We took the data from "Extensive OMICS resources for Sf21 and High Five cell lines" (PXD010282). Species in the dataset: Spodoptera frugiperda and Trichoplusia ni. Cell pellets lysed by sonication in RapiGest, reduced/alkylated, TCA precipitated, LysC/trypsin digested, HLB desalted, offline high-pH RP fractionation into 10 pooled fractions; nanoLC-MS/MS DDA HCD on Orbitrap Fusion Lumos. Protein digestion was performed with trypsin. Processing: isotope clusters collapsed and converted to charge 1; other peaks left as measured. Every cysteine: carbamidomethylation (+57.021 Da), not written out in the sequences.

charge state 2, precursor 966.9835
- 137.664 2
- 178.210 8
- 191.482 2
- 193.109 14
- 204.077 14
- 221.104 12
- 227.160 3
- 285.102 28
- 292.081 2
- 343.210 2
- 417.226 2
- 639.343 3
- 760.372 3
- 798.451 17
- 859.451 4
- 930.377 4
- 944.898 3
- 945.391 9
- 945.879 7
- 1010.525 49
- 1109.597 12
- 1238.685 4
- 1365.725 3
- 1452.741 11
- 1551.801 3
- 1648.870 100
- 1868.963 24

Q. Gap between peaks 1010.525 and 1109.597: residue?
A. The residue matching the gap of 99.072 is valine (V), residue mass 99.068.

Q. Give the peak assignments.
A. 343.210 is y3+; 798.451 is y7+; 1010.525 is y9+; 1109.597 is y10+; 1365.725 is y12+; 1452.741 is y13+; 1551.801 is y14+; 1648.870 is y15+; 285.102 is b2+; 221.104 is b2-CH4SO+; 417.226 is b4-CH4SO+; 760.372 is b7-CH4SO+; 639.343 is int. PVSQQV

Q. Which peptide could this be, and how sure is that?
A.
* HM[Oxidation]PVSQQVPDNLEVAPR - almost certain, 99%

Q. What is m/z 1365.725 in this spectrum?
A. The signal at m/z 1365.725 is annotated y12+: the last 12 residues (QQVPDNLEVAPR), charge 1+.